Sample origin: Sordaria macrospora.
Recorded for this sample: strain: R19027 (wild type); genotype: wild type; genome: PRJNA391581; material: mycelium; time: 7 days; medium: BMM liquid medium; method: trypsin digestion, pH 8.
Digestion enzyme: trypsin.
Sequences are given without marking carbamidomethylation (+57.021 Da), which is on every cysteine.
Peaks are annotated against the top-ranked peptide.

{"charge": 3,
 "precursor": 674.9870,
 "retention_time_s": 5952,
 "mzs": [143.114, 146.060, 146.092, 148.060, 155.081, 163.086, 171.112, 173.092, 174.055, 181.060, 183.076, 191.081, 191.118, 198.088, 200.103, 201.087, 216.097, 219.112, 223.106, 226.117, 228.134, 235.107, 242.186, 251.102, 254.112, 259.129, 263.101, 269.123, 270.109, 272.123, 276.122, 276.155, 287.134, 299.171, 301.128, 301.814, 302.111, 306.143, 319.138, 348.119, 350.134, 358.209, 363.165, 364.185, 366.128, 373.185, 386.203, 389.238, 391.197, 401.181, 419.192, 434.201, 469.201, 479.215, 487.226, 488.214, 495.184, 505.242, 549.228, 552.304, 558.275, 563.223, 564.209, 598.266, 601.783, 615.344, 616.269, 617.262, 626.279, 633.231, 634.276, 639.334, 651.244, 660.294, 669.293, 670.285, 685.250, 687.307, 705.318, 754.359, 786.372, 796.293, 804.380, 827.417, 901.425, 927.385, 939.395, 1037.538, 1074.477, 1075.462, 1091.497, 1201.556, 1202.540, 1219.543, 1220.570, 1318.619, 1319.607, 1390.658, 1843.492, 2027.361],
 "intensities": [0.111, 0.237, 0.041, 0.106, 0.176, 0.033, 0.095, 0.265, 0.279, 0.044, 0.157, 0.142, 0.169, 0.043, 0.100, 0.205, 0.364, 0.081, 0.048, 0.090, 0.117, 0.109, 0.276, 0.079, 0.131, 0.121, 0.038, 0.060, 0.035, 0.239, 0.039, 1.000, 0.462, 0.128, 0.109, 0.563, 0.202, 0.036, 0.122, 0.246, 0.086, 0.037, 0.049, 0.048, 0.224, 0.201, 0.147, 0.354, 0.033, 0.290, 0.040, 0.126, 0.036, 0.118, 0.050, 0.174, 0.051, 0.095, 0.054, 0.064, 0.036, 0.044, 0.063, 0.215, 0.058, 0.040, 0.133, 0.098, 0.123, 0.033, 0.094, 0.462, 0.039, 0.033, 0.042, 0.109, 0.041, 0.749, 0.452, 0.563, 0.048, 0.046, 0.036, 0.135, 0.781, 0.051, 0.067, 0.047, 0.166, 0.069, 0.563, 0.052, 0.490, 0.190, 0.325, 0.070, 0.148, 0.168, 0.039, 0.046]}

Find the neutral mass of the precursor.
A neutral mass of 2021.939 Da follows from (m/z − 1.00728) × 3.

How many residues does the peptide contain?
Its length is 17 residues.

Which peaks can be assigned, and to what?
148.06 -> y(1), 171.11 -> int AV, 173.09 -> a(2), 183.08 -> b(2)-18, 191.12 -> int AF-28, 198.09 -> int SQ-18, 200.10 -> int QA, 201.09 -> b(2), 216.10 -> int SQ, 219.11 -> int AF, 223.11 -> int SY-28, 228.13 -> int VQ, 235.11 -> int FS, 242.19 -> int LK, 251.10 -> int SY, 254.11 -> b(3)-18, 259.13 -> y(2)-17, 263.10 -> int FD, 269.12 -> int SQA-18, 272.12 -> b(3), 276.16 -> y(2), 287.13 -> int SQA, 299.17 -> int QAV, 306.14 -> int AFS, 319.14 -> int QW[+3.9949], 348.12 -> int DSY-18, 350.13 -> int FDS, 363.17 -> int FSQ, 364.19 -> int SYL, 366.13 -> int DSY, 386.20 -> int SQAV, 389.24 -> y(3), 391.20 -> a(4), 401.18 -> b(4)-18, 419.19 -> b(4), 434.20 -> int AFSQ, 479.22 -> int DSYL, 488.21 -> b(5)-18, 552.30 -> y(4), 616.27 -> b(6)-18, 617.26 -> b(6)-17, 634.28 -> b(6), 639.33 -> y(5), 687.31 -> b(7)-18, 705.32 -> b(7), 754.36 -> y(6), 786.37 -> b(8)-18, 804.38 -> b(8), 901.43 -> y(7), 1074.48 -> y(8)-17, 1091.50 -> y(8), 1201.56 -> y(9)-18, 1202.54 -> y(9)-17, 1219.54 -> y(9), 1318.62 -> y(10)

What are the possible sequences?
EAAFSQAVQW[+3.9949]FDSYLKE
Chance of being right: 0.90
Other candidates: none close

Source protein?
Dienelactone hydrolase domain-containing protein (SMACR_09573, A0A8S8Z9P7), residues 231 to 247.

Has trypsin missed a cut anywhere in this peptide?
Missed cleavages: 1; C-terminal to K16.

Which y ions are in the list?
y1, y2, y3, y4, y5, y6, y7, y8, y9 and y10.